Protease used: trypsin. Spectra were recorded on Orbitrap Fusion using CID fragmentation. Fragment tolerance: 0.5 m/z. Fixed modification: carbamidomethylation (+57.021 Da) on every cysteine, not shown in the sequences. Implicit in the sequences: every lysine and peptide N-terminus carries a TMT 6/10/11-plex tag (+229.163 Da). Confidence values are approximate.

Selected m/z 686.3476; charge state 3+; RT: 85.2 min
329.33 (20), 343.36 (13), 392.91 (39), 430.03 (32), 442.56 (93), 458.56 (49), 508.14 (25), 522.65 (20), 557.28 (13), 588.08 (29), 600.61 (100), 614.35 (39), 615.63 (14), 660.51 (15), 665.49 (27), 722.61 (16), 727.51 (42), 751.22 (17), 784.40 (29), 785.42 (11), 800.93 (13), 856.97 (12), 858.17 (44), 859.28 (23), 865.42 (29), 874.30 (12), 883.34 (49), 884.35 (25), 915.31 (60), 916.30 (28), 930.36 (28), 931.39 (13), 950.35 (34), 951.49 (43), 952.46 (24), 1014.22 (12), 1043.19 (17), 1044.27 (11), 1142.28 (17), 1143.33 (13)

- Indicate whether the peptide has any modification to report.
  Yes (oxidation on M13).

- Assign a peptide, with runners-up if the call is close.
  AGGAQLGVMQGPM[+15.9949]GPMGPR, probability 95%

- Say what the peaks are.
  329.33 y(3), 392.91 b(7)(2+), 458.56 y(9)(2+), 508.14 b(9)(2+), 522.65 y(10)(2+), 557.28 y(5), 588.08 y(11)(2+), 600.61 b(11)(2+), 614.35 y(6) or b(5), 722.61 b(13)(2+) or y(14)(2+), 727.51 b(6), 751.22 b(14)(2+), 784.40 b(7), 785.42 b(7) M+1, 858.17 y(8), 859.28 y(8) M+1, 865.42 b(8)-18 or b(16)(2+), 883.34 b(8), 884.35 b(8) M+1, 915.31 y(9), 916.30 y(9) M+1